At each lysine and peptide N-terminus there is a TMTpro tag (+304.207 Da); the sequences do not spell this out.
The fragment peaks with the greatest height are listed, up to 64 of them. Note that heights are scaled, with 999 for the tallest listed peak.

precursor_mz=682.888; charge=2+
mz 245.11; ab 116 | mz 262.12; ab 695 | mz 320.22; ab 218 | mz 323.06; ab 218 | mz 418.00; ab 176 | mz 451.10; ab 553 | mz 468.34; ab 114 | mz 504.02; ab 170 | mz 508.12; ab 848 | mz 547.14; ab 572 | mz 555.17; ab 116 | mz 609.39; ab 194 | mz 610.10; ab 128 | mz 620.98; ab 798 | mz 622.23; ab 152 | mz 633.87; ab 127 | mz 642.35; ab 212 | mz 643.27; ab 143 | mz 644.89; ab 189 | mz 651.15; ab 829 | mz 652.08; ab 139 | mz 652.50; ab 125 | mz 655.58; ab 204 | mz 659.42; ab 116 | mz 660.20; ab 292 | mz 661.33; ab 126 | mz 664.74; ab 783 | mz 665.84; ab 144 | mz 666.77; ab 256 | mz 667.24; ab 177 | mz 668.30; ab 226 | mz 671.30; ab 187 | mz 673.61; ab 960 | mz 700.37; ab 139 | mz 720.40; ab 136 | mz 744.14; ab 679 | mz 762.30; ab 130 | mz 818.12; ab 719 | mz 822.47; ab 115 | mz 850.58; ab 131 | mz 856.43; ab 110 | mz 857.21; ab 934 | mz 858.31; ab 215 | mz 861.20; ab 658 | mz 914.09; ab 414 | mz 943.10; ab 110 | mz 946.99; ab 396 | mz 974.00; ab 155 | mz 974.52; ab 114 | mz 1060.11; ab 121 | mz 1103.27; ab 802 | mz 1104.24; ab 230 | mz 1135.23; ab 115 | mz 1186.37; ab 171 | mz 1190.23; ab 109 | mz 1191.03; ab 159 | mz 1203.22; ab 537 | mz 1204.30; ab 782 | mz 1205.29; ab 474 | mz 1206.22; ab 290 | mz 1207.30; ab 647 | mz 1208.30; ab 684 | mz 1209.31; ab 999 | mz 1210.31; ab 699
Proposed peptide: LESAGVIESR (99%)
Modified residues: only the fixed ones; Theoretical neutral mass: 1363.7632 Da; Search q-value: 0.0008; Residues whose order the peaks leave open: S3-A4
Peaks accounted for:
- y2, 262.12
- b1, 418.00
- y4, 504.02
- b2, 547.14
- y6, 660.20
- y6 13C, 661.33
- prec-H2O(2+), 673.61
- b5-H2O, 744.14
- b5, 762.30
- y8, 818.12
- b6, 861.20
- y9, 946.99
- b7, 974.52
- b8, 1103.27
- b8 13C, 1104.24
- b9, 1190.23

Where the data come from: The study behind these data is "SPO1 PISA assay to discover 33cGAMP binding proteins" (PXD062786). Sample origin: Bacillus phage SPO1. The sample: material: phage-infected cell lysate; extract: soluble protein after heat treatment (PISA); multiplexed conditions: buffer control, 3′3′-cGAMP 200 µM, 3′3′-cGG 200 µM; heat gradient 48–58 °C. Digestion of the proteins employed trypsin. Note that the data were acquired on Orbitrap Eclipse with CID fragmentation. MS2 resolution: low (0.5 m/z tolerance).